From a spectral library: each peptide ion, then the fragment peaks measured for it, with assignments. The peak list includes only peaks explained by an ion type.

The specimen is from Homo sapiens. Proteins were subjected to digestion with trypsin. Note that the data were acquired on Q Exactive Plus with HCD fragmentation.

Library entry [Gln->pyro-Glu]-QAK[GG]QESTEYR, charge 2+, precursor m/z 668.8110
175.119	21	y1
258.109	4	internal QE
321.156	6	y2-NH3
338.183	48	y2
371.203	5	internal K[GG]Q
397.220	4	a3
425.214	38	b3
442.240	8	internal AK[GG]Q
447.702	5	y7-H2O++
467.225	15	y3
500.246	4	internal K[GG]QE
535.261	3	b4-H2O
536.252	6	b4-NH3
553.276	8	b4
568.275	24	y4
577.773	11	y8++
637.298	5	y5-H2O
655.305	82	y5
659.805	5	parent-H2O++
665.295	3	b5-NH3
682.316	6	b5
766.342	11	y6-H2O
784.348	97	y6
894.397	10	y7-H2O
895.382	24	y7-NH3
912.407	100	y7
How sure: almost certain

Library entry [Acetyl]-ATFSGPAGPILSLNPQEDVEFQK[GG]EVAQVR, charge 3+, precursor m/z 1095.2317
226.119	28	internal PQ
249.124	8	internal TF
268.166	13	internal GPI
274.189	18	y2
334.178	11	a3
344.160	41	b3-H2O
362.171	37	b3
402.245	21	y3
431.193	24	b4-H2O
436.257	14	internal PAGPI
449.204	21	b4
470.192	16	internal PQED
473.283	44	y4
488.214	35	b5-H2O
549.339	12	internal PAGPIL
572.351	20	y5
701.395	27	y6
713.322	9	b8-H2O
943.541	26	y7
958.480	53	y15++
1015.507	21	y16++
1071.594	18	y8
1115.557	8	y18++
1116.065	18	y18++ iso1
1172.105	10	y19++
1218.672	34	y9
1277.179	18	y21++
1305.691	11	y22++
1347.711	39	y10
1389.738	24	y24++
1446.772	14	y11
1561.771	22	y12
1690.845	17	y13
1818.919	9	y14
1915.948	100	y15
2029.992	31	y16
2230.152	15	y18
How sure: almost certain

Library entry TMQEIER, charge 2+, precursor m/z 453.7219
101.071	38	imm. Q
102.056	8	imm. E
104.053	12	imm. M
175.120	23	y1
205.101	67	a2
215.139	14	internal EI-CO
233.097	10	b2
243.135	6	internal EI
258.111	5	internal QE
260.107	4	internal MQ
304.164	10	y2
328.673	13	y5-H2O++
394.689	4	y6-NH3++
417.245	21	y3
528.279	6	y4-H2O
546.286	35	y4
656.336	16	y5-H2O
657.324	30	y5-NH3
674.347	100	y5
805.397	10	y6
How sure: almost certain

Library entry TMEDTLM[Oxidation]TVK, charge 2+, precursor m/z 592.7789
129.102	11	y1-H2O
130.087	9	y1-NH3
147.113	18	y1
205.101	100	a2
233.096	29	b2
347.229	13	y3
494.266	11	y4
708.398	14	y6
759.427	13	y7-CH4SO
823.424	22	y7
888.470	39	y8-CH4SO
952.468	51	y8
How sure: almost certain